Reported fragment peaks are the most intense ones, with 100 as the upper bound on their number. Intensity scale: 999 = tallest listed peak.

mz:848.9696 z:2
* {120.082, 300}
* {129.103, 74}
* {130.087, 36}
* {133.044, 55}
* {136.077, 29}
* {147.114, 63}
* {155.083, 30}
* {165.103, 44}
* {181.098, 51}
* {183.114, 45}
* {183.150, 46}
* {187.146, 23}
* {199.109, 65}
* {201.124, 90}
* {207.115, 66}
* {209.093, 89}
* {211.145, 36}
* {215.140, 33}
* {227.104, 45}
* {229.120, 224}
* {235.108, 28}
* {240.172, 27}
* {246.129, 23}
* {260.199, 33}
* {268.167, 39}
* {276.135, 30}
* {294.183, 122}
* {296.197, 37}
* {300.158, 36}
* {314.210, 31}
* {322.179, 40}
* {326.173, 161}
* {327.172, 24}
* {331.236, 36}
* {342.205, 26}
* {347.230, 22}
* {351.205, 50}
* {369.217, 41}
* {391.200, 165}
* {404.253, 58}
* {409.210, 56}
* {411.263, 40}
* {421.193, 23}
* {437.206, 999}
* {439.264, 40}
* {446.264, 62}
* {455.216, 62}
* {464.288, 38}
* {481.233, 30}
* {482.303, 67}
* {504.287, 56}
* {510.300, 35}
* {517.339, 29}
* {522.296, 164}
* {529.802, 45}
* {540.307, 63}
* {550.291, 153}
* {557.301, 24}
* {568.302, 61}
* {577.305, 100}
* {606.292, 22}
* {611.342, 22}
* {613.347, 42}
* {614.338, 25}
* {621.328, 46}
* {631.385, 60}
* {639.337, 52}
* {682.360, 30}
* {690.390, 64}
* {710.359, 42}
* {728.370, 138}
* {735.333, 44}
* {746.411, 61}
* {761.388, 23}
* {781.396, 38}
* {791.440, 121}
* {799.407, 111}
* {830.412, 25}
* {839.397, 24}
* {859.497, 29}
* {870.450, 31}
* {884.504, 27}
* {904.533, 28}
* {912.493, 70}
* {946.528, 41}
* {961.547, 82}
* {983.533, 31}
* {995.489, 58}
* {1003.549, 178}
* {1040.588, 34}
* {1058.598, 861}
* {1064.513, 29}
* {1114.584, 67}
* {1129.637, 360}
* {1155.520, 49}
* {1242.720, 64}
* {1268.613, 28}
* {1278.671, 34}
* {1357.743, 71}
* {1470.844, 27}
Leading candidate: EPLDIAPGITLMDALK
Certainty: confident, 99%
Alternative assignments: none close
Formula: C76H129N17O24S
Backbone bonds with an ion: 13 of 15
Precursor neutral mass: 1695.925 Da
Annotated peaks: b4-H2O (437.206), y10 (1058.598), y11 (1129.637), int. LD (229.120), int. PLD (326.173), b5-H2O (550.291), y7 (791.440), y5 (577.305), int. LD-CO (201.124), b2-H2O (209.093), y9 (961.547), y1-H2O (129.103), y13 (1357.743), int. PGITL (482.303), a2 (199.109), y6 (690.390), y12 (1242.720), y1 (147.114), a5 (540.307), y4 (446.264), b4 (455.216), b5 (568.302), b6 (639.337), int. PL-CO (183.150), b6-H2O (621.328), y10++ (529.802), b2 (227.104), y12-NH3++ (613.347), int. PGIT (369.217), b3-H2O (322.179), int. PGI (268.167), int. PL (211.145), y3 (331.236), int. DIA (300.158), y1-NH3 (130.087), y10-H2O (1040.588), int. IT (215.140), y2 (260.199), y3-NH3 (314.210), int. PG (155.083), y14 (1470.844), int. LDI (342.205), int. IT-CO (187.146), a6 (611.342)

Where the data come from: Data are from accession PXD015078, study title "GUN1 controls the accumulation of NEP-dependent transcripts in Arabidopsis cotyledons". Sample from Arabidopsis thaliana. The sample: strain: Col-0; genotype: wild type; material: seedlings (cotyledons); treatment: lincomycin; time: 6 days after sowing; extract: soluble protein fraction. The enzyme used for digestion was trypsin. Which instrument? Q Exactive.